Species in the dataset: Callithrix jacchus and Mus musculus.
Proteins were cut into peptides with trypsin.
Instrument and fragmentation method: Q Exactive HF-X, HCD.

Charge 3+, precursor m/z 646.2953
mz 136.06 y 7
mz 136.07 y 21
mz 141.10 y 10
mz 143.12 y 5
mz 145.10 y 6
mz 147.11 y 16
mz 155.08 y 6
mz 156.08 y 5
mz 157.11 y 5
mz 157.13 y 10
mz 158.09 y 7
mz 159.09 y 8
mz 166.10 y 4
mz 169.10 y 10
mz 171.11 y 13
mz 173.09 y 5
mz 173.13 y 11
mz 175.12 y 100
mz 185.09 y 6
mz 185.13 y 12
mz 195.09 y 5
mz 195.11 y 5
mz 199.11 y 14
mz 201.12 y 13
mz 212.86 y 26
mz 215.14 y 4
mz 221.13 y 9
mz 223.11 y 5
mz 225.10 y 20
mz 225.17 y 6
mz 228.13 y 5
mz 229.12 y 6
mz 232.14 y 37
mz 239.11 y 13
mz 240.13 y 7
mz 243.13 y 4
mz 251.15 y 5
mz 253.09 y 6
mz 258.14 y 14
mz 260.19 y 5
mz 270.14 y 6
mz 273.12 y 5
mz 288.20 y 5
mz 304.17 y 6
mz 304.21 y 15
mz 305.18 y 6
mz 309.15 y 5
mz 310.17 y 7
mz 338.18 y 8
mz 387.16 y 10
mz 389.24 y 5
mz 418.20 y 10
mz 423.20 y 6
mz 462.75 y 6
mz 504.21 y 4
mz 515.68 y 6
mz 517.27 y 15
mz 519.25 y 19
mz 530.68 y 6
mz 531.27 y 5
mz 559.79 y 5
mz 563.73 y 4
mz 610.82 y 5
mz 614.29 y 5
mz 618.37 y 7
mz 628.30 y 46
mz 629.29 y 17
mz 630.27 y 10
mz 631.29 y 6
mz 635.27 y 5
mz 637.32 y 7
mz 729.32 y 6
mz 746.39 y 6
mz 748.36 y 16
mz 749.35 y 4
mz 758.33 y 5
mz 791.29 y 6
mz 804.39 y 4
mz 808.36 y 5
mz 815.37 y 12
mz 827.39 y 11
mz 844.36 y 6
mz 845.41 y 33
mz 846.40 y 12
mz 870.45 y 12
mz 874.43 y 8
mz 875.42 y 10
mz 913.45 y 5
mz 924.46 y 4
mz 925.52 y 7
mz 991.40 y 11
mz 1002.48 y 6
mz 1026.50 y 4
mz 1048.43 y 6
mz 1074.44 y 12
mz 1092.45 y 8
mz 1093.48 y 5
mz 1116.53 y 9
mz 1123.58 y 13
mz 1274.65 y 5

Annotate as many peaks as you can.
175.12 (y1), 232.14 (y2), 845.41 (y8), 136.07 (imm Y), 519.25 (y5), 629.29 (y6-18), 748.36 (y7), 827.39 (y8-18), 418.20 (y4), 158.09 (y1-17), 729.32 (b6), 145.10 (a2), 155.08 (b2-18), 423.20 (y8^2+), 844.36 (b7), 157.11 (y1-18), 173.09 (b2)

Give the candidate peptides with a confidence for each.
- ATQQHYDFTPTQTADGR - near certain

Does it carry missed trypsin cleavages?
No, none.

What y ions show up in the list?
y1, y2, y4, y5, y7 and y8.

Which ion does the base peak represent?
m/z 175.12 is identified as y1, representing the last residue (R), charge 1+.

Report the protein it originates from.
DNA-dependent protein kinase catalytic subunit (PRKDC, A0A5F4W476, Callithrix jacchus), residues 2642 to 2658.